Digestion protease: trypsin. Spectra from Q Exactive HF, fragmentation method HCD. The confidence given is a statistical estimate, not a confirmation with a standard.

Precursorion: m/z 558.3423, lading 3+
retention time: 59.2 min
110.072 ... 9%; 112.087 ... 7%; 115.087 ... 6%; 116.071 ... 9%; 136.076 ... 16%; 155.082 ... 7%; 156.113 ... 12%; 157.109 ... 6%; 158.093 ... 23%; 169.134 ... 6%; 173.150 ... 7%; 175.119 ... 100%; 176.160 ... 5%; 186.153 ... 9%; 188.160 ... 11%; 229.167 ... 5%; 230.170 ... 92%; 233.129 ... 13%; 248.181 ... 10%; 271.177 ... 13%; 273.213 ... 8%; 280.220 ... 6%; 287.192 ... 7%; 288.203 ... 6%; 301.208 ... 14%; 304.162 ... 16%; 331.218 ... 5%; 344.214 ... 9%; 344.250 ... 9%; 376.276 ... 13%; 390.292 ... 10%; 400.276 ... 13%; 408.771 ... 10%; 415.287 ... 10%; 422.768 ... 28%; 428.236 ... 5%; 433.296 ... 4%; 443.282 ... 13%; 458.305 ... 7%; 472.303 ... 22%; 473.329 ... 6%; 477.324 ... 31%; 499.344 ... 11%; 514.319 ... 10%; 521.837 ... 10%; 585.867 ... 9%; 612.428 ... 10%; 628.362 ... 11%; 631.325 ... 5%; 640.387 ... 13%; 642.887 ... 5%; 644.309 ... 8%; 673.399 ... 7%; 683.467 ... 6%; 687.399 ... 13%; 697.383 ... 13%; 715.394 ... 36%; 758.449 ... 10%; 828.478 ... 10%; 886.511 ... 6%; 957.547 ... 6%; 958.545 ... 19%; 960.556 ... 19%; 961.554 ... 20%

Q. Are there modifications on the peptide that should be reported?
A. Yes. Present: a TMT 6/10/11-plex tag on the N-terminus and a TMT 6/10/11-plex tag on K1.

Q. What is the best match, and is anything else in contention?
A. [TMT6plex]-K[TMT6plex]GAEVVQNTIR
Conf.: almost certain, 99%

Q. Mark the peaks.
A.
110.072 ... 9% unassigned; 112.087 ... 7% R-NH3 immonium; 115.087 ... 6% unassigned; 116.071 ... 9% unassigned; 136.076 ... 16% unassigned; 155.082 ... 7% unassigned; 156.113 ... 12% unassigned; 157.109 ... 6% y1-H2O; 158.093 ... 23% y1-NH3; 169.134 ... 6% unassigned; 173.150 ... 7% unassigned; 175.119 ... 100% y1; 176.160 ... 5% unassigned; 186.153 ... 9% unassigned; 188.160 ... 11% unassigned; 229.167 ... 5% unassigned; 230.170 ... 92% cleaved tag; 233.129 ... 13% unassigned; 248.181 ... 10% unassigned; 271.177 ... 13% y2-NH3; 273.213 ... 8% unassigned; 280.220 ... 6% unassigned; 287.192 ... 7% unassigned; 288.203 ... 6% y2; 301.208 ... 14% unassigned; 304.162 ... 16% unassigned; 331.218 ... 5% unassigned; 344.214 ... 9% unassigned; 344.250 ... 9% unassigned; 376.276 ... 13% unassigned; 390.292 ... 10% unassigned; 400.276 ... 13% unassigned; 408.771 ... 10% unassigned; 415.287 ... 10% unassigned; 422.768 ... 28% b4++; 428.236 ... 5% unassigned; 433.296 ... 4% unassigned; 443.282 ... 13% unassigned; 458.305 ... 7% unassigned; 472.303 ... 22% b5++; 473.329 ... 6% unassigned; 477.324 ... 31% unassigned; 499.344 ... 11% unassigned; 514.319 ... 10% unassigned; 521.837 ... 10% b6++; 585.867 ... 9% b7++; 612.428 ... 10% unassigned; 628.362 ... 11% unassigned; 631.325 ... 5% unassigned; 640.387 ... 13% unassigned; 642.887 ... 5% b8++; 644.309 ... 8% unassigned; 673.399 ... 7% unassigned; 683.467 ... 6% unassigned; 687.399 ... 13% unassigned; 697.383 ... 13% unassigned; 715.394 ... 36% unassigned; 758.449 ... 10% unassigned; 828.478 ... 10% unassigned; 886.511 ... 6% unassigned; 957.547 ... 6% unassigned; 958.545 ... 19% unassigned; 960.556 ... 19% unassigned; 961.554 ... 20% unassigned

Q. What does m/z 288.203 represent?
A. m/z: 288.203 | Ion: y2 | Description: the last 2 residues (IR), charge 1+

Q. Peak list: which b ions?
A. b4, b5, b6, b7 and b8.

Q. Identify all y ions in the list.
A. y1 and y2.

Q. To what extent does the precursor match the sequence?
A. Since the calculated m/z is 558.3419, the error works out to +0.8 ppm.